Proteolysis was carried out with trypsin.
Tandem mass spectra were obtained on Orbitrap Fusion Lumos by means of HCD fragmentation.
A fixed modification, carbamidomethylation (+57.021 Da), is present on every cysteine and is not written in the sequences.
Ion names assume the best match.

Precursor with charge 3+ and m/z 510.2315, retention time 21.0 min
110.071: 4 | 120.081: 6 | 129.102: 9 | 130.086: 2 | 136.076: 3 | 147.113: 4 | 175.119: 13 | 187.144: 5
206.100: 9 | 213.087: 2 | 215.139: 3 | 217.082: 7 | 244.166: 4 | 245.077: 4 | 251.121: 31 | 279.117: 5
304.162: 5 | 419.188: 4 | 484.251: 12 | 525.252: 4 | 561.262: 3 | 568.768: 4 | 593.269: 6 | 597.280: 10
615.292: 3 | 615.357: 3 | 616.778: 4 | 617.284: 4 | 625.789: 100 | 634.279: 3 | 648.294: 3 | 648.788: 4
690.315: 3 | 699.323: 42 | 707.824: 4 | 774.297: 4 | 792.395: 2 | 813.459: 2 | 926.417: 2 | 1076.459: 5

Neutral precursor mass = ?
1527.673 Da. Working: subtract the proton mass 1.00728 from the m/z, then multiply by 3.

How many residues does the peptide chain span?
The peptide is 15 residues long.

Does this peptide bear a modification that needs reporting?
The answer is yes: deamidation on N14.

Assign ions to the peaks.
{"F immonium": 120.081, "y1": 175.119, "a2": 251.121, "b2": 279.117, "y10^2": 525.252, "y5": 561.262, "y11^2": 568.768, "y12^2": 597.280, "y13-H2O^2": 616.778, "y13-H2O^2 13C": 617.284, "y13^2": 625.789, "y14-H2O^2": 690.315, "y14^2": 699.323}

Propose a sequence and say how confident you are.
MFGGSGTSSRPSSN[Deamidated]R (95%)